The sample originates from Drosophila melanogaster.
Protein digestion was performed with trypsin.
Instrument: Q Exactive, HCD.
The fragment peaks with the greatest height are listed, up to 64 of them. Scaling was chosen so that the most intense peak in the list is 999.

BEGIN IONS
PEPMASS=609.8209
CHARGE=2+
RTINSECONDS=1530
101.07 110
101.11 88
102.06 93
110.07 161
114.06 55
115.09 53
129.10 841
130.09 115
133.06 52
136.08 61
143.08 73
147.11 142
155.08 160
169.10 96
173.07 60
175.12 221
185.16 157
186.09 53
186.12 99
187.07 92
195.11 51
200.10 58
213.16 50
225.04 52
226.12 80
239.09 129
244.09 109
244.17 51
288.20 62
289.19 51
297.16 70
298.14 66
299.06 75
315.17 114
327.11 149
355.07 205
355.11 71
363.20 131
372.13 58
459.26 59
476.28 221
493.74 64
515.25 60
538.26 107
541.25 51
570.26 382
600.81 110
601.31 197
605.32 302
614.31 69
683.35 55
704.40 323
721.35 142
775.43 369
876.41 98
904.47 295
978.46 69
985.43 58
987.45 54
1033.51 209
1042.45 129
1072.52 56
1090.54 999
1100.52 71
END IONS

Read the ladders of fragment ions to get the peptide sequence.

The precursor has m/z 609.8209 and charge 2+, which gives a neutral mass of 1217.627 Da.

y series, reading in from the C-terminus, initial value water plus a proton (19.018):
y1 175.12: +156.10 = R
y3 363.20: +188.08 = possibly G + M, or S + T (order not shown)
y4 476.28: +113.08 = L/I
y5 605.32: +129.04 = E
y6 704.40: +99.08 = V
y7 775.43: +71.03 = A
y8 904.47: +129.04 = E
y9 1033.51: +129.04 = E
y10 1090.54: +57.03 = G
Step from the final y ion to the whole peptide (MH+): 128.09 = K

b ions in order from the N-terminus, measured from a proton (1.007):
b2 186.12: +185.11 = possibly G + K (order not shown)
b3 315.17: +129.05 = E
b5 515.25: +200.08 = possibly A + E, or C + P (order not shown)
b6 614.31: +99.06 = V

Putting the steps together: KGEEAVEL{188.08}R. This is not a full sequence. L stands for leucine or isoleucine, which have the same mass.

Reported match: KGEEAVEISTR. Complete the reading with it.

The gap of 188.08 is ST, calculated 188.080.
Whole peptide: calculated 1217.625 Da, measured 1217.627.

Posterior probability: 0.99
Fragment matches: 175.12 y1, 363.20 y3, 476.28 y4, 605.32 y5, 704.40 y6, 775.43 y7, 904.47 y8, 1033.51 y9, 1090.54 y10, 186.12 b2, 315.17 b3, 515.25 b5, 614.31 b6, 459.26 y4-NH3, 1072.52 y10-H2O, 169.10 b2-NH3, 297.16 b3-H2O, 298.14 b3-NH3, 101.11 a1, 600.81 precursor-H2O^2, 601.31 precursor-NH3^2, 187.07 internal GE, 102.06 immonium E